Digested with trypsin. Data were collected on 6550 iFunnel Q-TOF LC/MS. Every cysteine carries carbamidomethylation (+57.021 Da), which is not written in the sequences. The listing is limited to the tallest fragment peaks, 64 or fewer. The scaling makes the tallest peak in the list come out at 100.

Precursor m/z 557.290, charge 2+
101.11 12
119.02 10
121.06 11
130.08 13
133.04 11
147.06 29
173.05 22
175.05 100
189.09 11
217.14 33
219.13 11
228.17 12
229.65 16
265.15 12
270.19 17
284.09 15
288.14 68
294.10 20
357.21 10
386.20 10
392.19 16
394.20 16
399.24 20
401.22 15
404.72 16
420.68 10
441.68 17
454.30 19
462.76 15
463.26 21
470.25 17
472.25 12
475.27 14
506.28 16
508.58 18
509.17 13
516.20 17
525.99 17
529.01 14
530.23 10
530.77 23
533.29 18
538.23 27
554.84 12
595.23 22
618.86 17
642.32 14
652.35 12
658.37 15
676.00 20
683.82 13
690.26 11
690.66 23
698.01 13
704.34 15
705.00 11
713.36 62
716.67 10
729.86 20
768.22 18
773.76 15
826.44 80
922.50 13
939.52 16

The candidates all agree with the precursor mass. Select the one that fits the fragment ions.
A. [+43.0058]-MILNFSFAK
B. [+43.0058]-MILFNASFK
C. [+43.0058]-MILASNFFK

The answer is [+43.0058]-MILASNFFK, option C. Series b and y, matched ions: 6 for A, 6 for B and 8 for C.

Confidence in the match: fairly confident, 90%
Assignments:
- b(1), 175.05
- y(7), 826.44
- b(2), 288.14
- y(6), 713.36
- a(1), 147.06
- y(8), 939.52
- y(7)-H2O++, 404.72
- b(3), 401.22
- y(5), 642.32
- y(1)-NH3, 130.08
- y(8)-NH3, 922.50
- K immonium, 101.11
- b(4), 472.25
- int(LASN), 386.20